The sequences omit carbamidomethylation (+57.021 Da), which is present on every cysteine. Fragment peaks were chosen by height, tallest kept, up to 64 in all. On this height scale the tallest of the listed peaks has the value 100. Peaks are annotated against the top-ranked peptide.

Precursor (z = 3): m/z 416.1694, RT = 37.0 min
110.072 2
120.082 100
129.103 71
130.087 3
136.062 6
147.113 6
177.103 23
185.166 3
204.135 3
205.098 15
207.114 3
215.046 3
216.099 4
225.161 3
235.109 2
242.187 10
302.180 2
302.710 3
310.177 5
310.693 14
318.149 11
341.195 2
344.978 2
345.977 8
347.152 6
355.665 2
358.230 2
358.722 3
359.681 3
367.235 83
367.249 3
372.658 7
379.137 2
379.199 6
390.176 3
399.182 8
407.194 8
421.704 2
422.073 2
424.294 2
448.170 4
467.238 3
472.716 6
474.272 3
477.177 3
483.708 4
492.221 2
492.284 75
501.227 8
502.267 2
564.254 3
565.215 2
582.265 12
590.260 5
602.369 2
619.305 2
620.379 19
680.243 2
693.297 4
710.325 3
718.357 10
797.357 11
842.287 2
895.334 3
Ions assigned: y(1) +K at 147.113, y(2) +G at 204.135, y(3) +H at 341.195, y(5) +S(+79.97)G at 565.215, y(6) +D at 680.243, y(8) +SQ at 895.334, y(8)++ at 448.170, b(2) +FG at 205.098, y(1)-H2O at 129.103, y(1)-NH3 at 130.087, y(5)-H3PO4 at 467.238, y(6)-H3PO4 at 582.265, y(7)-H3PO4 at 710.325, y(7)-H3PO4++ at 355.665, y(8)-H3PO4 at 797.357, y(8)-H3PO4++ at 399.182, y(9)-H3PO4++ at 472.716, y(10)-H3PO4++ at 501.227, a(2) at 177.103, Imm-H at 110.072, Imm-F at 120.082
Candidate: FGFSQDS(+79.97)GHGK, 99%
PTMs: phosphorylation on S7
Chemical formula: C51H72N15O20P
Matched intensity: 46%
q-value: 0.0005
Taxon: Homo sapiens
Measured neutral mass: 1245.486 Da
Order not shown by the fragments: F1-G2, S4-Q5, S7-G8

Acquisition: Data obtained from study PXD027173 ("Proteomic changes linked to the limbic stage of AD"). Sample: Homo sapiens. Sample conditions: material: brain tissue, perirhinal cortex; clinical group: Alzheimer's disease (Braak stage III-IV); extract: Fe(III)-IMAC phosphopeptide enrichment. Proteins were digested with trypsin. Instrument: Q Exactive HF; fragmentation: HCD.